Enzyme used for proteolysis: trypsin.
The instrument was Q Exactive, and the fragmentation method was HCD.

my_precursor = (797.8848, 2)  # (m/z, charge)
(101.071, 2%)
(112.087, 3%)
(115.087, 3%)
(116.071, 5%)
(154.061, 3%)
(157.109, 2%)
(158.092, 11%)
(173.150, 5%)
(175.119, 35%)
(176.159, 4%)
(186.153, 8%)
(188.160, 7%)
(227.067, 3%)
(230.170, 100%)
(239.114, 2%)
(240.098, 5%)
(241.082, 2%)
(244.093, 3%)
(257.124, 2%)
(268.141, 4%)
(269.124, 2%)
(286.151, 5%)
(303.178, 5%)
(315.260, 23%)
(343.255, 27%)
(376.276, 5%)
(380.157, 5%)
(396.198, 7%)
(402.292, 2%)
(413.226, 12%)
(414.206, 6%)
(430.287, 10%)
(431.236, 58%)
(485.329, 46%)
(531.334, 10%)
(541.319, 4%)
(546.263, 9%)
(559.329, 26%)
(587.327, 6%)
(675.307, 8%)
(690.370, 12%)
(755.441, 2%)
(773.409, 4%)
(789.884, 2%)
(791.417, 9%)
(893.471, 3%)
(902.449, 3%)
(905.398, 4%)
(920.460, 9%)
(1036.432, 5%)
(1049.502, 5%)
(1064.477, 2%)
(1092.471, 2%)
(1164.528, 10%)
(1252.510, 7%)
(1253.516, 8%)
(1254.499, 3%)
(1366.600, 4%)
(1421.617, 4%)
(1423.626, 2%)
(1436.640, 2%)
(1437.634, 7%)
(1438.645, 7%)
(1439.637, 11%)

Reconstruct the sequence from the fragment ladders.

Precursor: m/z 797.8848; charge: 2+; neutral mass: 1593.755 Da.

The y series is read from the C-terminus and starts from water plus a proton (19.018):
y1 175.119: +156.101 = R
y2 303.178: +128.059 = Q
y3 431.236: +128.058 = Q
y4 546.263: +115.027 = D
y5 675.307: +129.044 = tentatively E
y7 905.398: +230.091 = possibly E + T, or M + V (order not shown)
y8 1036.432: +131.034 = M
y10 1252.510: +216.078 = possibly D + T, or E + S (order not shown)
From the last y ion up to MH+: 342.25 = L/I with the terminal +229.16

In the b series, reading runs from the N-terminus and begins at a proton (1.007):
b1 343.255: +342.248 = L/I with the terminal +229.16
b2 430.287: +87.032 = S
b3 559.329: +129.042 = E
b4 690.370: +131.041 = M
b5 791.417: +101.047 = T
b6 920.460: +129.043 = E
b7 1049.502: +129.042 = tentatively E
b8 1164.528: +115.026 = D
Step from the final b ion to the whole peptide (MH+ - H2O): 412.22 = a gap of unknown composition

Sequence with mass gaps: (tmt)-LSEMTE<129.042>DQQR. Mass does not tell L from I, so L stands for either.

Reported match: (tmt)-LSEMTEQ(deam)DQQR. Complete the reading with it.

129.042 Da is Q(deam), whose residues add up to 129.043.
The whole peptide comes to 1593.751 Da, against 1593.755 measured.

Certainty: 99%
Peak annotations:
* 175.119 = y1
* 303.178 = y2
* 431.236 = y3
* 546.263 = y4
* 675.307 = y5
* 905.398 = y7
* 1036.432 = y8
* 1252.510 = y10
* 343.255 = b1
* 430.287 = b2
* 559.329 = b3
* 690.370 = b4
* 791.417 = b5
* 920.460 = b6
* 1049.502 = b7
* 1164.528 = b8
* 157.109 = y1-H2O
* 158.092 = y1-NH3
* 286.151 = y2-NH3
* 413.226 = y3-H2O
* 414.206 = y3-NH3
* 541.319 = b3-H2O
* 773.409 = b5-H2O
* 902.449 = b6-H2O
* 315.260 = a1
* 402.292 = a2
* 531.334 = a3
* 244.093 = internal DQ
* 257.124 = internal QQ
* 101.071 = imm(Q)
* 112.087 = imm(R-NH3)
* 230.170 = whole tag
* 1253.516 = y10 13C